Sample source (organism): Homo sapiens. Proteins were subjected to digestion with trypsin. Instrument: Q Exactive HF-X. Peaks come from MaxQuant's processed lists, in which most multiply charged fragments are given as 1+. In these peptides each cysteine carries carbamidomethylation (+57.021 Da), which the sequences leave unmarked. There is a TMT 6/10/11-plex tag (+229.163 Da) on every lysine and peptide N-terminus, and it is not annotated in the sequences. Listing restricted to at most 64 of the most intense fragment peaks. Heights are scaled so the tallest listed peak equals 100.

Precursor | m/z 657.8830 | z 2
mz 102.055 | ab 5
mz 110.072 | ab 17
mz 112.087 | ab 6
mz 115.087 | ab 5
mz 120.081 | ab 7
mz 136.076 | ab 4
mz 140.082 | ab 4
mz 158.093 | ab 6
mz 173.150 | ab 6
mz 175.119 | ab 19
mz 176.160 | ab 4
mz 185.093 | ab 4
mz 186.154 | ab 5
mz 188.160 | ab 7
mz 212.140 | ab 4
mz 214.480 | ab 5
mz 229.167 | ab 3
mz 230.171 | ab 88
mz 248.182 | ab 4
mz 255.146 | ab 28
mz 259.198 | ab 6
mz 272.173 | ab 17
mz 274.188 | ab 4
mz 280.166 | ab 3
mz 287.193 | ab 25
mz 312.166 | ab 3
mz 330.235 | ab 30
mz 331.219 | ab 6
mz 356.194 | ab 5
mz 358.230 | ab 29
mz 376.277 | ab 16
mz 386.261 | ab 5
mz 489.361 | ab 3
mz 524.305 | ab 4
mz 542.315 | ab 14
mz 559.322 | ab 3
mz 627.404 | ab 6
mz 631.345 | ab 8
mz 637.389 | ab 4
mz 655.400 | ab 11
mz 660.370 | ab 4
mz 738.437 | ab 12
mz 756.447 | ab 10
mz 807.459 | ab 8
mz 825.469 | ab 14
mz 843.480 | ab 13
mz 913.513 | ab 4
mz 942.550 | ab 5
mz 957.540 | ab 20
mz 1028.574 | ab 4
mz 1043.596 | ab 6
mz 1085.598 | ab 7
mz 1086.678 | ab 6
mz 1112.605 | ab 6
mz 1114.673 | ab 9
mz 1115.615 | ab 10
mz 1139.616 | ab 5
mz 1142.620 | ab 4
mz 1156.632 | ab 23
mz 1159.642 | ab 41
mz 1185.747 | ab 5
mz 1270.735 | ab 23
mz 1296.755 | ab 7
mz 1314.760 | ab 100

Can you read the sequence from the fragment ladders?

Precursor record: m/z 657.8830 | charge 2+ | neutral mass 1313.751 Da.

y series, C-terminal residue first, counted from water plus a proton (19.018):
y1 175.119: +156.101 = R
y2 272.173: +97.054 = P
y(n) 559.322: +287.149 = a gap, perhaps M + R
y(n) 660.370: +101.048 = T
y(n) 957.540: +297.170 = a gap (residues unknown)
y(n) 1028.574: +71.034 = A
The last y ion falls 286.18 short of MH+, which corresponds to G with the terminal +229.16

b fragments, read from the N-terminus, starting with one proton (1.007):
b1 287.193: +286.186 = G with the terminal +229.16
b2 358.230: +71.037 = A
b4 542.315: +184.085 = a gap, perhaps P + S
b5 655.400: +113.085 = L/I
b6 756.447: +101.047 = T
b7 843.480: +87.033 = S
b8 942.550: +99.070 = V
b9 1043.596: +101.046 = T
Beyond the last b ion, up to the whole peptide (MH+, less water): 253.15 = a gap, perhaps P + R

Combined: GA<184.085>LTSVTPR. These steps give only the mass of each gap. Any L could be I.

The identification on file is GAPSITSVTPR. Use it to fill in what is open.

The gap of 184.085 is PS, calculated 184.085.
Total: 1313.751 Da calculated, 1313.751 Da from the precursor.

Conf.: 99%
Fragment ions: 1314.760 = parent | 230.171 = tag ion | 330.235 = a2 | 358.230 = b2 | 255.146 = y2-NH3 | 287.193 = b1 | 957.540 = y9 | 175.119 = y1 | 272.173 = y2 | 825.469 = b7-H2O | 542.315 = b4 | 843.480 = b7 | 738.437 = b6-H2O | 655.400 = b5 | 756.447 = b6 | 158.093 = y1-NH3 | 1043.596 = b9 | 112.087 = R-NH3 immonium | 259.198 = a1 | 627.404 = a5 | 942.550 = b8 | 356.194 = y3-NH3 | 660.370 = y6 | 1028.574 = y10 | 637.389 = b5-H2O | 524.305 = b4-H2O | 280.166 = y5++ | 559.322 = y5